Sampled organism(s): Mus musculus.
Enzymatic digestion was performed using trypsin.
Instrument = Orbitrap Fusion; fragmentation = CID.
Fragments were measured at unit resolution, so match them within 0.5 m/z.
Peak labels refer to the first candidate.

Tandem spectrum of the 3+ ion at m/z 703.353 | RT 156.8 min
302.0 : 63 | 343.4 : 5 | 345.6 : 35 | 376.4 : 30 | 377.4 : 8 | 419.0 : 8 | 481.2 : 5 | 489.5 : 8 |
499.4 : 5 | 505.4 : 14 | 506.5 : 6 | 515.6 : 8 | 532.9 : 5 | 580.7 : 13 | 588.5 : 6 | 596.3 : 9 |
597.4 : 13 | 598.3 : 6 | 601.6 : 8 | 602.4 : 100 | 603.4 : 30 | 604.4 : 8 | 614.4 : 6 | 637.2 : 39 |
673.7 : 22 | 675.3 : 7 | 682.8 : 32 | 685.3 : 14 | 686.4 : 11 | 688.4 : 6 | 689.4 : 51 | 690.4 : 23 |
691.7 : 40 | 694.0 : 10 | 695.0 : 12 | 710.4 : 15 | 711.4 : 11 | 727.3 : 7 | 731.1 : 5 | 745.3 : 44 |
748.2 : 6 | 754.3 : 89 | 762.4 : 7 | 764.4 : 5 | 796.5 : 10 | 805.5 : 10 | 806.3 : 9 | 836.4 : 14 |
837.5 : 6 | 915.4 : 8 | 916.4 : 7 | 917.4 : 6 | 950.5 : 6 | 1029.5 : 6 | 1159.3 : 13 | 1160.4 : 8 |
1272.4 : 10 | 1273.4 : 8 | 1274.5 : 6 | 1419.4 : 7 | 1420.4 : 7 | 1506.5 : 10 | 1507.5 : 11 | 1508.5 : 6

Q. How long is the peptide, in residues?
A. Residue count: 16.

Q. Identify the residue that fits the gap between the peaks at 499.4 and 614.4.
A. Observed difference: 115.0. Matching residue: aspartate (D). Residue mass: 115.0.

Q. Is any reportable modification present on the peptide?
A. Yes, record a TMT 6/10/11-plex tag on K16.

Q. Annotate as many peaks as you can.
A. y1 +K(tmt) (376.4); y2 +E (505.4); y3 +P (602.4); y3++ (302.0); y4 +S (689.4); y4++ (345.6); y5 +F (836.4); y5++ (419.0); y7++ +DL (532.9); y8++ +E (597.4); y10++ +GL (682.8); y11++ +M (748.2); y12++ +D (805.5); b4 (499.4); b5 +D (614.4); b6 +M (745.3); b8 +GL (915.4); b10 +ED (1159.3); b10++ (580.7); b11 +L (1272.4); b11++ (637.2); b12++ +F (710.4); b13 +S (1506.5); b13++ (754.3); y8-H2O++ (588.5); y12-H2O++ (796.5); b4-H2O (481.2); b5-H2O (596.3); b6-H2O (727.3); y1 M+1 (377.4); y2 M+1 (506.5); y3 M+1 (603.4); y4 M+1 (690.4); y5 M+1 (837.5); b10 M+1 (1160.4); b11 M+1 (1273.4); b13 M+1 (1507.5)

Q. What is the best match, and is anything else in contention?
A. EQLQDMGLEDLFSPEK(tmt)
Certainty: 0.99

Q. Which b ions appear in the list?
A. b4, b5, b6, b8, b10, b11, b12 and b13.